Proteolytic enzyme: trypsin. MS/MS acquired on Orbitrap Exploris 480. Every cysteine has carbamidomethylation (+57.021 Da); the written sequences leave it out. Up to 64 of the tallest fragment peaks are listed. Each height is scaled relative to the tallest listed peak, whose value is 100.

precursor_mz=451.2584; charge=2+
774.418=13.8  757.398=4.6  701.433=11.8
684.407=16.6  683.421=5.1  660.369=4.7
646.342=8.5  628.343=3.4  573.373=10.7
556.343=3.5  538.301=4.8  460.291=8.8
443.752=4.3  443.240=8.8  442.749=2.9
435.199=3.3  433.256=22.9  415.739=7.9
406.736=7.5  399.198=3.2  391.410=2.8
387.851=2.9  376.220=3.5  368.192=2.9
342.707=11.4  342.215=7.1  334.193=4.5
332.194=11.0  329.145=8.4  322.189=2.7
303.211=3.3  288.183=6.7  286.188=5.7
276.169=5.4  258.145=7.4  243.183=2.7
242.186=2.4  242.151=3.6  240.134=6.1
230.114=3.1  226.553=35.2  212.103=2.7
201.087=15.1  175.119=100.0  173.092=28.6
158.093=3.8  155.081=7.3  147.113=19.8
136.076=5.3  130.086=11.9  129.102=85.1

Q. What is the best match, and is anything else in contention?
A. AEQLKGQK
Probability correct: 99%

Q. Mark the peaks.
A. y1-H2O 129.102 | y1-NH3 130.086 | y1 147.113 | a2 173.092 | b2 201.087 | y2-NH3 258.145 | b3 329.145 | y3 332.194 | y6-NH3(2+) 342.707 | y7-H2O(2+) 406.736 | y7(2+) 415.739 | p-NH3(2+) 442.749 | y4 460.291 | y5-NH3 556.343 | y5 573.373 | y6-NH3 684.407 | y6 701.433